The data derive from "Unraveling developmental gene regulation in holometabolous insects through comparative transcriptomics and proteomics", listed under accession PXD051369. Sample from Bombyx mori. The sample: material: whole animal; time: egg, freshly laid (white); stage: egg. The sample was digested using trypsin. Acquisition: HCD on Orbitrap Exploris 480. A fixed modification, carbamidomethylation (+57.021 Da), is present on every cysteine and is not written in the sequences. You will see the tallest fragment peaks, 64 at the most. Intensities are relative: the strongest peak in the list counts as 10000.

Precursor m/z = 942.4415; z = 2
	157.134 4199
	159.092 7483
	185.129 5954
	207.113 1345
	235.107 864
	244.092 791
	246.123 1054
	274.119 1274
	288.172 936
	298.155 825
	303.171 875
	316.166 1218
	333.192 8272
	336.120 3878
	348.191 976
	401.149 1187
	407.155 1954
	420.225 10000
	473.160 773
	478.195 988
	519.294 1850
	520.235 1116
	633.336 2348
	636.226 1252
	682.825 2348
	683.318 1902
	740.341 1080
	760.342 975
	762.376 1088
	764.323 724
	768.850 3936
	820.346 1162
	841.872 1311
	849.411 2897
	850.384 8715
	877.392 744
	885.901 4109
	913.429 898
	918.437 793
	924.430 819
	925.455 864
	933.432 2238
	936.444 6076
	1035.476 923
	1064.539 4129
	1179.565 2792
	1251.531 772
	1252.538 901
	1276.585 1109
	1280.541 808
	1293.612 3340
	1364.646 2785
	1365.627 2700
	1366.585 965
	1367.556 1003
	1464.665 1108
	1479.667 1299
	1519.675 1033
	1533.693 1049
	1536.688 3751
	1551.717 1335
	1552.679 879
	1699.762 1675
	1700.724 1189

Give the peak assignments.
157.134 a2+ | 159.092 imm(W) | 185.129 b2+ | 207.113 int AY-CO | 235.107 int AY | 244.092 int EN | 246.123 int SW-CO | 274.119 int SW | 316.166 y2-NH3+ | 333.192 y2+ | 336.120 int YGD | 348.191 b3+ | 407.155 int AYGD | 420.225 y3+ | 519.294 y4+ | 633.336 y5+ | 682.825 y12++ | 740.341 y13++ | 760.342 y14-NH3++ | 762.376 y6+ | 768.850 y14++ | 820.346 b8+ | 841.872 y15-NH3++ | 849.411 y7+ | 850.384 y15++ | 877.392 y16-NH3++ | 885.901 y16++ | 918.437 y8-H2O+ | 933.432 precursor-H2O++ | 936.444 y8+ | 1035.476 b10+ | 1064.539 y9+ | 1179.565 y10+ | 1276.585 y11-NH3+ | 1293.612 y11+ | 1364.646 y12+ | 1464.665 b14+ | 1479.667 y13+ | 1519.675 y14-NH3+ | 1533.693 b15-H2O+ | 1536.688 y14+ | 1699.762 y15+

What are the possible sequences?
IAYGDANDKSSENVSWK
How sure: 99%

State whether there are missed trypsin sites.
Uncut after K9; total 1.

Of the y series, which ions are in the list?
y2, y3, y4, y5, y6, y7, y8, y9, y10, y11, y12, y13, y14, y15 and y16.

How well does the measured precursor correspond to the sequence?
Calculated m/z: 942.4421; error: -0.7 ppm.